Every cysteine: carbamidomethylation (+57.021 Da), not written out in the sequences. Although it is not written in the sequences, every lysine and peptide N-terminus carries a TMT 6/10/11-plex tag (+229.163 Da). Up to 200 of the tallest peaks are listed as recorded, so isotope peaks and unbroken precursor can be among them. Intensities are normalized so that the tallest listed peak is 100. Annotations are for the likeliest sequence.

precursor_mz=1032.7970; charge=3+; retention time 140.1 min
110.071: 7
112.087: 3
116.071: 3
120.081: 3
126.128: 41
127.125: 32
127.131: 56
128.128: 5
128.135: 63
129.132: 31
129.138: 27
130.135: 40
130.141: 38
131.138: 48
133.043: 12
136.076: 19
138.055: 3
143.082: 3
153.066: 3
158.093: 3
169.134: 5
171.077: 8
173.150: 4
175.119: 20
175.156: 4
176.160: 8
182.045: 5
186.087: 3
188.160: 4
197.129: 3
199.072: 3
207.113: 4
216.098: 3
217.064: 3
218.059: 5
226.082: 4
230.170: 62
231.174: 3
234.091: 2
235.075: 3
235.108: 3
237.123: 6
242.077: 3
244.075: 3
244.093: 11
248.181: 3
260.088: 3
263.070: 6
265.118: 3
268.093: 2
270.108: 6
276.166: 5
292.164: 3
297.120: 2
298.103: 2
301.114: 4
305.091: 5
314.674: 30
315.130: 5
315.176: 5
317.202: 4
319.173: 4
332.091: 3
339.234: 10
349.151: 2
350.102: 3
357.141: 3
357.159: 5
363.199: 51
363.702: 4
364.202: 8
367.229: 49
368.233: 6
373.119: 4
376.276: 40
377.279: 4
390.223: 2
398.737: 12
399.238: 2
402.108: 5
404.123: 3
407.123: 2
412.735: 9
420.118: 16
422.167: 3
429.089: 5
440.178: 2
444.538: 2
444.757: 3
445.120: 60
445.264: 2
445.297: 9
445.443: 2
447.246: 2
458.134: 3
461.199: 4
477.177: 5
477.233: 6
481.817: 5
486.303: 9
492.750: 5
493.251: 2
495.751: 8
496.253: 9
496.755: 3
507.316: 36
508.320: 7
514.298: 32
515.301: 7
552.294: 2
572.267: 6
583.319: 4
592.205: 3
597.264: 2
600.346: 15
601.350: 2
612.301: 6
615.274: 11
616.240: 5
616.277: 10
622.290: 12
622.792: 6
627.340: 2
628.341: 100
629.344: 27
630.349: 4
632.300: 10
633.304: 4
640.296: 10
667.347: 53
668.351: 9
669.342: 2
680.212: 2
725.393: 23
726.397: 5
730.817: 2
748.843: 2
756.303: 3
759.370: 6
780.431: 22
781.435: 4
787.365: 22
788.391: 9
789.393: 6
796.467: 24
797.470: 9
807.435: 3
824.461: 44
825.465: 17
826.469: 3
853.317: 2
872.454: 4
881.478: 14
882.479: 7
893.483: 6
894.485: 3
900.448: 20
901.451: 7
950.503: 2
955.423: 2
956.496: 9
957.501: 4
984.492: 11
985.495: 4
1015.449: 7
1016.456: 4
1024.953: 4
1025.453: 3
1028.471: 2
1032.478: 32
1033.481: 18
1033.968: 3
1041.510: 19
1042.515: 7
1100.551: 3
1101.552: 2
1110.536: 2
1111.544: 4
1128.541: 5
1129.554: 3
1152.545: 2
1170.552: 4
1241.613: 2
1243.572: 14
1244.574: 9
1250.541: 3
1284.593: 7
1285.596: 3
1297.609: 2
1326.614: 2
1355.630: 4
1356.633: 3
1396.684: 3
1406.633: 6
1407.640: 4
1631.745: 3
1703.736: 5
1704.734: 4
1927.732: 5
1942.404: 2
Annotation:
immonium H: 110.07
immonium F: 120.08
reporter: 126.13
reporter: 127.13
reporter: 127.13
reporter: 128.13
reporter: 128.14
reporter: 129.13
reporter: 129.14
reporter: 130.14
reporter: 130.14
reporter: 131.14
immonium C(cam): 133.04
immonium Y: 136.08
internal AN-CO: 158.09
internal PV-CO: 169.13
internal AN: 186.09
internal PV: 197.13
internal YA-CO: 207.11
internal NE-CO: 216.10
internal M(ox)S-H2O: 217.06
internal CG: 218.06
internal NE-H2O: 226.08
intact tag: 230.17
intact tag M+1: 231.17
internal M(ox)S: 235.08
internal YA: 235.11
internal TY-CO: 237.12
internal GSD-H2O: 242.08
internal NE: 244.09
internal GSD: 260.09
internal DM(ox): 263.07
internal TY: 265.12
internal ANE-H2O: 297.12
internal CGS: 305.09
b3^2: 314.67
internal ANE: 315.13
b3^2 M+1: 315.18
internal SDM(ox)-H2O: 332.09
a1: 339.23
internal YAN: 349.15
internal SDM(ox): 350.10
internal PVC: 357.16
b4^2: 363.20
b4^2 M+1: 363.70
b1: 367.23
b1 M+1: 368.23
y1: 376.28
y1 M+1: 377.28
internal NEC: 404.12
internal GSDM(ox): 407.12
b5^2: 412.74
internal CGSD: 420.12
a2: 486.30
b6^2: 492.75
b6^2 M+1: 493.25
y2: 507.32
y2 M+1: 508.32
b2: 514.30
b2 M+1: 515.30
a3: 600.35
a3 M+1: 601.35
internal PVCGSD: 616.24
b9^2: 622.29
b9^2 M+1: 622.79
b3: 628.34
b3 M+1: 629.34
b3 M+2: 630.35
y3: 667.35
y3 M+1: 668.35
b4: 725.39
b4 M+1: 726.40
b11-NH3^2: 730.82
y4: 780.43
y4 M+1: 781.44
a5: 796.47
a5 M+1: 797.47
b5-NH3: 807.44
b5: 824.46
b5 M+1: 825.47
b5 M+2: 826.47
y5: 881.48
y5 M+1: 882.48
a6: 956.50
a6 M+1: 957.50
b6: 984.49
b6 M+1: 985.50
b7: 1041.51
b7 M+1: 1042.52
a8: 1100.55
a8 M+1: 1101.55
b8-H2O: 1110.54
b8: 1128.54
b8 M+1: 1129.55
y7-H2O: 1152.55
y7: 1170.55
b9: 1243.57
b9 M+1: 1244.57
y8: 1284.59
y8 M+1: 1285.60
b10-CH4SO: 1326.61
y9: 1355.63
y9 M+1: 1356.63
Hits:
1) HFNPVCGSDM(ox)STYANECTLCMK (almost certain)
Formula: C123[13C]8H204N32[15N]2O42S5; Monoisotopic mass: 3095.3685 Da; Intensity explained: 72%; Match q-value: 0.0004; Protein match: Serine protease inhibitor Kazal-type 2 (SPINK2, P20155); Measured neutral mass: 3095.369 Da

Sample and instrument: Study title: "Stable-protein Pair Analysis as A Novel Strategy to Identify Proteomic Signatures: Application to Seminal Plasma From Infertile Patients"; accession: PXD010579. Source species: Homo sapiens. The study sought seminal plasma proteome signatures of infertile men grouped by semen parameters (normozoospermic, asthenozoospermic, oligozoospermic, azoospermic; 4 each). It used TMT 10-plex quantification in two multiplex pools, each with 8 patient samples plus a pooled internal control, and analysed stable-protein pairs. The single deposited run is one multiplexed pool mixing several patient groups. For digestion, trypsin was used. Fragmentation: HCD; instrument: LTQ Orbitrap Velos.